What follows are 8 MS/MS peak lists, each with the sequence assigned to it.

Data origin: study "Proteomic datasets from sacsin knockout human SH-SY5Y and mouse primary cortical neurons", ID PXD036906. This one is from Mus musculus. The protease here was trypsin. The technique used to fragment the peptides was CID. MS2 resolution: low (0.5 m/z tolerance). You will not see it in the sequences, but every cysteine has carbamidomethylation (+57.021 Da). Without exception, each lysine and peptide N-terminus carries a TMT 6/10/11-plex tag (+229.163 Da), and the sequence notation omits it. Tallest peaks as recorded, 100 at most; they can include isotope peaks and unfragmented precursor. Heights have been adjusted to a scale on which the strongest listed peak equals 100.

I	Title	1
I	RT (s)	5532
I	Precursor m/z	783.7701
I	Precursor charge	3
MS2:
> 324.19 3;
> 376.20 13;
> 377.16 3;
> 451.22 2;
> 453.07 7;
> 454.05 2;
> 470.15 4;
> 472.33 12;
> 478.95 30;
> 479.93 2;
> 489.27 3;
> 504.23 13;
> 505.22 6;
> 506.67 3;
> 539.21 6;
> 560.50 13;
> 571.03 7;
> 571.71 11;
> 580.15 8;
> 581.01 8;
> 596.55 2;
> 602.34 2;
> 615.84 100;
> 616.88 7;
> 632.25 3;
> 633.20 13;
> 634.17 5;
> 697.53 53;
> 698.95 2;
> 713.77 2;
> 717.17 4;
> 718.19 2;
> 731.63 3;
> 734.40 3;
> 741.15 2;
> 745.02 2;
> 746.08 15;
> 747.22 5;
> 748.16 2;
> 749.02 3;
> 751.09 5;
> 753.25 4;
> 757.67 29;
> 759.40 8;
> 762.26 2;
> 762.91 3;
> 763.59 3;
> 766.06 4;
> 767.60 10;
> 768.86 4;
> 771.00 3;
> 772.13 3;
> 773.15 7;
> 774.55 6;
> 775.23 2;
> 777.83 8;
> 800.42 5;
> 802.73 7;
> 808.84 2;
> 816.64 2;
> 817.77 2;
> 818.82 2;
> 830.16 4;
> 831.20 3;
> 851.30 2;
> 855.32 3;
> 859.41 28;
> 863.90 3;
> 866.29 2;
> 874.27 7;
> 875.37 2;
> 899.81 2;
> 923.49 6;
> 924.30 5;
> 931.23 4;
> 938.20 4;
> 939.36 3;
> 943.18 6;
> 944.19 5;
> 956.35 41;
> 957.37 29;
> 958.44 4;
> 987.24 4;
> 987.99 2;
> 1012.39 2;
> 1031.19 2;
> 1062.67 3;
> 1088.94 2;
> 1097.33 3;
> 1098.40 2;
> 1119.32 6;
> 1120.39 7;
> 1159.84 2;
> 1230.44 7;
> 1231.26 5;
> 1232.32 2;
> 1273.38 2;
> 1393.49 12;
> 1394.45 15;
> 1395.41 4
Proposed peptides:
1. ETQELLSEAYPILEQK: 99%
Theoretical neutral mass: 2348.2881 Da
Peak identities: 376.20 -> y1 | 504.23 -> y2 | 633.20 -> y3 | 859.41 -> y5 | 956.35 -> y6 | 478.95 -> y6++ | 560.50 -> y7++ | 717.17 -> b4 | 830.16 -> b5 | 472.33 -> b6++ | 1230.44 -> b9 | 615.84 -> b9++ | 1393.49 -> b10 | 697.53 -> b10++ | 571.71 -> b8-H2O++ or b8-NH3++ | 746.08 -> b11++ or y4 | 377.16 -> y1 M+1 | 505.22 -> y2 M+1 | 634.17 -> y3 M+1 | 718.19 -> b4 M+1 | 957.37 -> y6 M+1 | 1231.26 -> b9 M+1

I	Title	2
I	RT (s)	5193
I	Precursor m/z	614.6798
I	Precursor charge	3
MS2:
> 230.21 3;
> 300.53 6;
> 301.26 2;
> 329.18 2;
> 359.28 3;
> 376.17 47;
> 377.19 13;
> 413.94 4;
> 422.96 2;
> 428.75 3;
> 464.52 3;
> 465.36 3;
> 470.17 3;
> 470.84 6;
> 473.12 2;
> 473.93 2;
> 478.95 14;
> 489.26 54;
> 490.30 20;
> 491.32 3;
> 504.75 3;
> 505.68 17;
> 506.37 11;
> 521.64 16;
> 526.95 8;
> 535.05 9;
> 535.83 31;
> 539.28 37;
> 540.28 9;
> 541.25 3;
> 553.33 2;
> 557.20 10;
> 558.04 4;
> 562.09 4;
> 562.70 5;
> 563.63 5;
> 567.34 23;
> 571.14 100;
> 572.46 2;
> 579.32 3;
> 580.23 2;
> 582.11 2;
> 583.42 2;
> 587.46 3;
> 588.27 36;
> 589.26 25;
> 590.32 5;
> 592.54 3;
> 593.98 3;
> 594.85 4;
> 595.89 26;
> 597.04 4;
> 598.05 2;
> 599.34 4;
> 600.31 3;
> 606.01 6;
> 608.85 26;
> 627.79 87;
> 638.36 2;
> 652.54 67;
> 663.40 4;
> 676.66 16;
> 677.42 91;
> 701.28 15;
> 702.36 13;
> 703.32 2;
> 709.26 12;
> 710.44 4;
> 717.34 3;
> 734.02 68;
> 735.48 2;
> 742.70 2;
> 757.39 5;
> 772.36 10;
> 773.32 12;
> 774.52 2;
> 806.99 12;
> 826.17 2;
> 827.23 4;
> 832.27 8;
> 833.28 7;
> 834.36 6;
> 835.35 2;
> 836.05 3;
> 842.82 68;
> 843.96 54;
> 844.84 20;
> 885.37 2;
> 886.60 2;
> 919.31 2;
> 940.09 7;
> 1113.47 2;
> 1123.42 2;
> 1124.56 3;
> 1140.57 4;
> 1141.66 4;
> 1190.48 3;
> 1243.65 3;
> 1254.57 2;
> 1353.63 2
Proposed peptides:
1. TCLIDPGFGLYK: 90%
Theoretical neutral mass: 1841.0163 Da
Peak identities: 376.17 -> y1 | 539.28 -> y2 | 709.26 -> y4 | 505.68 -> y7++ | 676.66 -> y10++ | 717.34 -> b4 | 832.27 -> b5 | 465.36 -> b6++ | 567.34 -> b8++ | 1190.48 -> b9 | 595.89 -> b9++ | 734.02 -> b11++ | 473.12 -> b2-H2O | 652.54 -> b10++ or y3 | 608.85 -> parent-H2O+++ | 377.19 -> y1 M+1 | 540.28 -> y2 M+1 | 710.44 -> y4 M+1

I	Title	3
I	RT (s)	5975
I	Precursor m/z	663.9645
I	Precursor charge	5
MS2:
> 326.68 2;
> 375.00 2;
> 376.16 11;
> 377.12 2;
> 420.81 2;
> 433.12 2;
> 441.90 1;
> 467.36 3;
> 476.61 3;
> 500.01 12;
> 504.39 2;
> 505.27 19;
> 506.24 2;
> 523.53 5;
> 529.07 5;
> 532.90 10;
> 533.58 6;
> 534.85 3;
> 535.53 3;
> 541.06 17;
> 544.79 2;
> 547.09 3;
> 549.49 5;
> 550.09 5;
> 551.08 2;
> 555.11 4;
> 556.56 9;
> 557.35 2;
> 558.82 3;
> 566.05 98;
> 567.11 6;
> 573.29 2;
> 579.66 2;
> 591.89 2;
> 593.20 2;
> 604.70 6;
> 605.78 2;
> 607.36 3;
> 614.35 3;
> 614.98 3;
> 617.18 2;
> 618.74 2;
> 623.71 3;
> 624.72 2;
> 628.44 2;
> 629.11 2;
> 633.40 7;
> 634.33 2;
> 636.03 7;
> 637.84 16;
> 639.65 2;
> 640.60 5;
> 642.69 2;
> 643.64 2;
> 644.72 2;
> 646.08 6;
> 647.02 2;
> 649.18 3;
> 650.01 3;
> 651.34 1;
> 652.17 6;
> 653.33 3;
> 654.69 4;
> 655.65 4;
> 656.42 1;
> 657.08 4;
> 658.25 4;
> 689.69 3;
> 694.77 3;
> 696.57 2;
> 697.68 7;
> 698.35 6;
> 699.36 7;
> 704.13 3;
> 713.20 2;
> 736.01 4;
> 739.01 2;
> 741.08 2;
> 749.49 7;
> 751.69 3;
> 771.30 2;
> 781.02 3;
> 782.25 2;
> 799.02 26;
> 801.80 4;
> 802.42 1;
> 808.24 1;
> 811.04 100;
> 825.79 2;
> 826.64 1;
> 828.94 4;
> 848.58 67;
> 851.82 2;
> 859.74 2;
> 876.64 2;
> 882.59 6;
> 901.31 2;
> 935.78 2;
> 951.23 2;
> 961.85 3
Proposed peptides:
1. AALAGGTTM(+15.99)IIDHVVPEPGSSLLTSFEK: 99%
Theoretical neutral mass: 3314.7838 Da
Peak identities: 376.16 -> y1 | 505.27 -> y2 | 811.04 -> y13++ | 556.56 -> b4 | 799.02 -> b14++ | 848.58 -> b15++ | 377.12 -> y1 M+1 | 506.24 -> y2 M+1

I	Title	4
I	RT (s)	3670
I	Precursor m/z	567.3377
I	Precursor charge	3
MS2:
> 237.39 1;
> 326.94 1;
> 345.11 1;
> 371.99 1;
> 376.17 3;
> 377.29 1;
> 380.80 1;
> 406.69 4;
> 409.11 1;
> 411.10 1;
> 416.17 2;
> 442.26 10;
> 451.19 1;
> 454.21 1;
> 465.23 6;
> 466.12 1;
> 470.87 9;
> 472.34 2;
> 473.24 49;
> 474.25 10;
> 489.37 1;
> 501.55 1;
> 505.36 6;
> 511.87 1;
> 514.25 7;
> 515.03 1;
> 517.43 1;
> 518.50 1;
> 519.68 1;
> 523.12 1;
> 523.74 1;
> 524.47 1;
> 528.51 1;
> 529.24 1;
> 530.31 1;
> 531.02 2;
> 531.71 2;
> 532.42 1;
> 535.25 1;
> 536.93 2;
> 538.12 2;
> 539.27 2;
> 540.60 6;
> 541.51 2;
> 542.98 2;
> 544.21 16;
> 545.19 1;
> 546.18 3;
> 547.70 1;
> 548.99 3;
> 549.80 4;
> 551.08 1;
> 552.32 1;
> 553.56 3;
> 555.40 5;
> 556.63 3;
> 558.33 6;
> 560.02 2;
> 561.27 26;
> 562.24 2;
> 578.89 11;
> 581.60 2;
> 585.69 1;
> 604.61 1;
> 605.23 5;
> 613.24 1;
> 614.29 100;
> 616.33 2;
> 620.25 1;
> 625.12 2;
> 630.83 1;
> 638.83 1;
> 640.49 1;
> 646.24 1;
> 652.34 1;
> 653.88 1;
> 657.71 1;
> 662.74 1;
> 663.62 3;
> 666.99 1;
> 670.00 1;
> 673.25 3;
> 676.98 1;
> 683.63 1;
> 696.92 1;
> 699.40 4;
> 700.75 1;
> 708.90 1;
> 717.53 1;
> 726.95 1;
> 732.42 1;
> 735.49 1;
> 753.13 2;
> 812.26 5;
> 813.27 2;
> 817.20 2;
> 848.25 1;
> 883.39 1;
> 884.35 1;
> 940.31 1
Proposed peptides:
1. DGALLIAGSEAPK: 99%
Theoretical neutral mass: 1698.9922 Da
Peak identities: 376.17 -> y1 | 473.24 -> y2 | 544.21 -> y3 | 673.25 -> y4 | 699.40 -> b5 | 812.26 -> b6 | 406.69 -> b6++ | 442.26 -> b7++ | 470.87 -> b8++ | 514.25 -> b9++ | 578.89 -> b10++ | 505.36 -> b9-H2O++ | 614.29 -> y10++ or b11++ | 561.27 -> parent-H2O+++ | 474.25 -> y2 M+1 | 545.19 -> y3 M+1 | 813.27 -> b6 M+1

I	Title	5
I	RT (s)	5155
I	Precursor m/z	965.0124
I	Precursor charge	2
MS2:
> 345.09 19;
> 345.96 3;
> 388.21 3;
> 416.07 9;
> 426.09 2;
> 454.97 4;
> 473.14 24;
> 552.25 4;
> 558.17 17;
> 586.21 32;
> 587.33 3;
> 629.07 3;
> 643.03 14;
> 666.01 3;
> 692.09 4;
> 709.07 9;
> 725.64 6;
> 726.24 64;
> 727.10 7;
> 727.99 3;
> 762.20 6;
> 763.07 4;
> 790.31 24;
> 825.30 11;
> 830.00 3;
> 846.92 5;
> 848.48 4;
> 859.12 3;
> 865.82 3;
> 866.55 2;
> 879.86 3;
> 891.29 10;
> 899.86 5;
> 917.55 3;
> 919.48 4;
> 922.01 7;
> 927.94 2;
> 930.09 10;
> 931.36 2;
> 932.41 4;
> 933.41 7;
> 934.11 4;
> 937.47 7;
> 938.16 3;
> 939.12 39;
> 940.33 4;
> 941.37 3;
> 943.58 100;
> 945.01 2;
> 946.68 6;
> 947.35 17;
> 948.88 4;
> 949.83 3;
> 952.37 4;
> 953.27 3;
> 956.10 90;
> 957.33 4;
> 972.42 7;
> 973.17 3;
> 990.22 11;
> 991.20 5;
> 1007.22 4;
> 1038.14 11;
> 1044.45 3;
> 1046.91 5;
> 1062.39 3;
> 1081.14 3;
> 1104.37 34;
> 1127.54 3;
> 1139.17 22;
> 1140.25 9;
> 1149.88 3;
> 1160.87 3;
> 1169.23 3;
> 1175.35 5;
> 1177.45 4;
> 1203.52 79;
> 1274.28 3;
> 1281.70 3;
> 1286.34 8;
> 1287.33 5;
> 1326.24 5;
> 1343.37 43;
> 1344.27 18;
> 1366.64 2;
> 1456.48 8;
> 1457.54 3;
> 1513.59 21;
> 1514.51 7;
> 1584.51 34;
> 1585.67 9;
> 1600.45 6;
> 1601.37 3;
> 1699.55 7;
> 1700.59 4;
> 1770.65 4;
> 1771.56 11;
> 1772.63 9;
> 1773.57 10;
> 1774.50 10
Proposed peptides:
1. DAGIGFTVNVPWNGPR: 99%
Theoretical neutral mass: 1928.0107 Da
Peak identities: 629.07 -> y5 | 726.24 -> y6 | 825.30 -> y7 | 939.12 -> y8 | 1038.14 -> y9 | 1139.17 -> y10 | 1286.34 -> y11 | 1343.37 -> y12 | 1456.48 -> y13 | 1513.59 -> y14 | 1584.51 -> y15 | 345.09 -> b1 | 416.07 -> b2 | 473.14 -> b3 | 586.21 -> b4 | 643.03 -> b5 | 790.31 -> b6 | 891.29 -> b7 | 990.22 -> b8 | 1104.37 -> b9 | 1203.52 -> b10 | 426.09 -> y4-NH3 | 709.07 -> y6-NH3 | 454.97 -> b3-H2O | 972.42 -> b8-H2O | 558.17 -> a4 | 762.20 -> a6 | 956.10 -> parent-H2O++ | 587.33 -> b4 M+1 | 727.10 -> y6 M+1 | 991.20 -> b8 M+1 | 1140.25 -> y10 M+1 | 1287.33 -> y11 M+1 | 1344.27 -> y12 M+1 | 1457.54 -> y13 M+1 | 1514.51 -> y14 M+1 | 1585.67 -> y15 M+1

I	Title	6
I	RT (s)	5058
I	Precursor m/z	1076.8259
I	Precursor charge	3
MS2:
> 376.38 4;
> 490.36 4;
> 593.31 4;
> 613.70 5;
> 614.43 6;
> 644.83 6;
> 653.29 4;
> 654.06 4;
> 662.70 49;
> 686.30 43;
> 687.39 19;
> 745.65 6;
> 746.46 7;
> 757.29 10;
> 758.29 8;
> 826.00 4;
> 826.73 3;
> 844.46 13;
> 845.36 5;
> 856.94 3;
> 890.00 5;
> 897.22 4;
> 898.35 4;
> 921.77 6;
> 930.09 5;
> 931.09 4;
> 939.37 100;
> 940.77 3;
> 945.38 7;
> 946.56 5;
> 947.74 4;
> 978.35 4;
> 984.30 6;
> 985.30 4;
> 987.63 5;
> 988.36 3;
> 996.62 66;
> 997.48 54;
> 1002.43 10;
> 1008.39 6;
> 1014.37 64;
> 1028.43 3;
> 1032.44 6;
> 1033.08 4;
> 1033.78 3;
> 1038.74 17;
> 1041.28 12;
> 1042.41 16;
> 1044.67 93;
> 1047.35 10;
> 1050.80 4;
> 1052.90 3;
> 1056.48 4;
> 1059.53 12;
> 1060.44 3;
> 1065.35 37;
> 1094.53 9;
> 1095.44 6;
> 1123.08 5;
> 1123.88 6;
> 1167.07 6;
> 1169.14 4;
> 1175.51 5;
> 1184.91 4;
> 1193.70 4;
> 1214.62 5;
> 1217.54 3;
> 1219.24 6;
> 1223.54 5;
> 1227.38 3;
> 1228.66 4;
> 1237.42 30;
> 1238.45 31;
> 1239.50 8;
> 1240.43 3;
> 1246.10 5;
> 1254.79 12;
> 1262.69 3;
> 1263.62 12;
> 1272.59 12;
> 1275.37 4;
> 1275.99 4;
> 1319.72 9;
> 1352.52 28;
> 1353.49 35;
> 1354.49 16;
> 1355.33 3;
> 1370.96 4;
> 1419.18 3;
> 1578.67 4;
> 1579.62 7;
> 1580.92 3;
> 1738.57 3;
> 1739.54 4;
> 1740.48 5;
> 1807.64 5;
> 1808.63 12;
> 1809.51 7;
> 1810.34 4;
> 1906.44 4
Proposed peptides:
1. EAYSGCSGPVDPECS(+79.97)PPPSTSAPVNK: 95%
Theoretical neutral mass: 3227.4558 Da
Peak identities: 686.30 -> y4 | 757.29 -> y5 | 844.46 -> y6 | 945.38 -> y7 | 1032.44 -> y8 | 613.70 -> y10++ | 662.70 -> y11++ | 826.00 -> y13++ | 939.37 -> y15++ | 996.62 -> y16++ | 1094.53 -> y18++ | 1123.08 -> y19++ | 593.31 -> b3 | 897.22 -> b6 | 984.30 -> b7 | 1041.28 -> b8 | 1237.42 -> b10 | 1352.52 -> b11 | 1578.67 -> b13 | 1738.57 -> b14 | 890.00 -> y15-H3PO4++ | 1807.64 -> b15-H3PO4 | 1227.38 -> b21-H2O++ | 687.39 -> y4 M+1 | 845.36 -> y6 M+1 | 946.56 -> y7 M+1 | 985.30 -> b7 M+1 | 1739.54 -> b14 M+1

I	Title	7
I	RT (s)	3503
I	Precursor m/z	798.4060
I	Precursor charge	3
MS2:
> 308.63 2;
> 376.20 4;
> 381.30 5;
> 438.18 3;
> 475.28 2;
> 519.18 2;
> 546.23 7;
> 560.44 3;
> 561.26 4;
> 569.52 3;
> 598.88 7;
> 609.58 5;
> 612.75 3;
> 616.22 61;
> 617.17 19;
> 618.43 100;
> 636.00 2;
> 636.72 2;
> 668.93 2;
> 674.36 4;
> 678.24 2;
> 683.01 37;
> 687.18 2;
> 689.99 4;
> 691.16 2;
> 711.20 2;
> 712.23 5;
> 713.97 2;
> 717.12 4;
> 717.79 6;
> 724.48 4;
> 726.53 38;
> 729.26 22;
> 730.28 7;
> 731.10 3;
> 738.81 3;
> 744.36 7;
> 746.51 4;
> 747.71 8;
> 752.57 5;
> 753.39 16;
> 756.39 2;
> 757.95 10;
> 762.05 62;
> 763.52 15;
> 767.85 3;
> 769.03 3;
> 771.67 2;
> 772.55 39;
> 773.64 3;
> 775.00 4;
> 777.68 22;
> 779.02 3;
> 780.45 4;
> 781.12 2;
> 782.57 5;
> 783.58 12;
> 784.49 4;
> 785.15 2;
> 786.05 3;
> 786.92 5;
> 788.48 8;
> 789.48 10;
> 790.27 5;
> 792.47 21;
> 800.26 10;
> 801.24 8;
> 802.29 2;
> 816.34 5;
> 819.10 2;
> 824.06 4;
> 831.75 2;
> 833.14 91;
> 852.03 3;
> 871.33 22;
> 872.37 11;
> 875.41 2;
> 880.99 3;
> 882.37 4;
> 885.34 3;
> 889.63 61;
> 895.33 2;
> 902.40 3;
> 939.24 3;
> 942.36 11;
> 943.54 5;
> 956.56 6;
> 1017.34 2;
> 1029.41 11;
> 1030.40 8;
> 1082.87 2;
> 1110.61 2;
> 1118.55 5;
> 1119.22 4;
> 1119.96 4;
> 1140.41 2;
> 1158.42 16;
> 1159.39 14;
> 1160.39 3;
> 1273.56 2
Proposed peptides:
1. FRVENGSTDESAAALPGTWR: 99%
Theoretical neutral mass: 2392.1974 Da
Peak identities: 519.18 -> y4 | 616.22 -> y5 | 729.26 -> y6 | 871.33 -> y8 | 942.36 -> y9 | 1029.41 -> y10 | 1158.42 -> y11 | 1273.56 -> y12 | 875.41 -> b5 | 618.43 -> b9++ | 683.01 -> b10++ | 726.53 -> b11++ | 762.05 -> b12++ | 833.14 -> b14++ | 889.63 -> b15++ | 712.23 -> y6-NH3 | 792.47 -> parent-H2O+++ | 617.17 -> y5 M+1 | 730.28 -> y6 M+1 | 872.37 -> y8 M+1 | 943.54 -> y9 M+1 | 1030.40 -> y10 M+1 | 1159.39 -> y11 M+1

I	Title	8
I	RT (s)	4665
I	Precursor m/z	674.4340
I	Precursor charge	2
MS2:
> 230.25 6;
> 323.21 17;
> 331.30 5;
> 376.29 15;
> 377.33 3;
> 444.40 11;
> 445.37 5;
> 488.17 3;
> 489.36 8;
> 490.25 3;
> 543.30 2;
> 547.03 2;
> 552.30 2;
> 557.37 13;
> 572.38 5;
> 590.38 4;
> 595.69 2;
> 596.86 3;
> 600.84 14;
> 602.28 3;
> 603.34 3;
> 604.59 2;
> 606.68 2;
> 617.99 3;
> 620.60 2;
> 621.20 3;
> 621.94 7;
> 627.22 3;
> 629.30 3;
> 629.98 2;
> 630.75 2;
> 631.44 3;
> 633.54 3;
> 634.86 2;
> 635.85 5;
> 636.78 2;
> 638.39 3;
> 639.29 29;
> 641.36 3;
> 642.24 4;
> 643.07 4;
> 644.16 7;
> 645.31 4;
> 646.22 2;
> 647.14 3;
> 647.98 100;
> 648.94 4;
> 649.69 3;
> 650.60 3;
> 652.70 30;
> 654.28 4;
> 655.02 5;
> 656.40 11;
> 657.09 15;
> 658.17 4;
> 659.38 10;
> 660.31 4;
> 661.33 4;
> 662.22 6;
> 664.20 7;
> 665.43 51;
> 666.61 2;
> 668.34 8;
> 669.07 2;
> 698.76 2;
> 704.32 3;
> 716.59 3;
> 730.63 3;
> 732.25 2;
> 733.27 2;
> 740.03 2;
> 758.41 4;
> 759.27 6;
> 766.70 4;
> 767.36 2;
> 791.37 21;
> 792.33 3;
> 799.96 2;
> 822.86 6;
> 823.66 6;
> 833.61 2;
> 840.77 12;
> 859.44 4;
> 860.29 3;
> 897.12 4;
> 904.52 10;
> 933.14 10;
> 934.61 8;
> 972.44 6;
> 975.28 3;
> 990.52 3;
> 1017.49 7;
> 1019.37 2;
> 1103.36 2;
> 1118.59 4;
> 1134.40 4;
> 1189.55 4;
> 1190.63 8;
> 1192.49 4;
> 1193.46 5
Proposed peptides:
1. TLISNTLK: 99%
Theoretical neutral mass: 1346.8539 Da
Peak identities: 376.29 -> y1 | 489.36 -> y2 | 590.38 -> y3 | 791.37 -> y5 | 904.52 -> y6 | 331.30 -> b1 | 444.40 -> b2 | 557.37 -> b3 | 758.41 -> b5 | 859.44 -> b6 | 972.44 -> b7 | 572.38 -> y3-H2O | 665.43 -> parent-H2O++ | 377.33 -> y1 M+1 | 490.25 -> y2 M+1 | 792.33 -> y5 M+1